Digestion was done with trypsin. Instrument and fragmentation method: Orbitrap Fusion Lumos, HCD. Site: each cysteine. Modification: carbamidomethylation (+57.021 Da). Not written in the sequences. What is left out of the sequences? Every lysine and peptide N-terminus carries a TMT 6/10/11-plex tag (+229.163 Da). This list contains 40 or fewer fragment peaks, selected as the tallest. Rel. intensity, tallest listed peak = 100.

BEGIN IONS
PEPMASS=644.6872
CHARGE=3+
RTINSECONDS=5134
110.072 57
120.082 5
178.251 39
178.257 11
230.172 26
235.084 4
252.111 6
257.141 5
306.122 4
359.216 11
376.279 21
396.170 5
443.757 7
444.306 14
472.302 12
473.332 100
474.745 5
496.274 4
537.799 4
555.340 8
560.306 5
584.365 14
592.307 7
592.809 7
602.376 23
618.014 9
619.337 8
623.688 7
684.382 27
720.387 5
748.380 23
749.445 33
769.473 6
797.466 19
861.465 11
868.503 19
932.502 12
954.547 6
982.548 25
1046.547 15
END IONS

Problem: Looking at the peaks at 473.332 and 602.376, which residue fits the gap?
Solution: Peak-to-peak difference 129.044; matches glutamate (E), residue mass 129.043.

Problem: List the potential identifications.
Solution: EIM(+15.99)EIANHFEPK
Certainty: 0.99

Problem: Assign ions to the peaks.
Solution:
110.072,H immonium
120.082,F immonium
230.172,cleaved tag
252.111,internal NH
359.216,b1+
376.279,y1+
443.757,y5++
444.306,a2+
472.302,b2+
473.332,y2+
555.340,b3-CH4SO+
584.365,y3-H2O+
592.307,b8++
592.809,b8++ M+1
602.376,y3+
619.337,b3+
684.382,b4-CH4SO+
720.387,a4+
748.380,b4+
749.445,y4+
797.466,b5-CH4SO+
861.465,b5+
868.503,b6-CH4SO+
932.502,b6+
982.548,b7-CH4SO+
1046.547,b7+

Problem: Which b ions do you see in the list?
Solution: b1, b2, b3, b4, b5, b6, b7 and b8.

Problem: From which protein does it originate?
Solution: DUF1836 domain-containing protein (Dhaf_2901, B8FYK1), residues 6 to 17.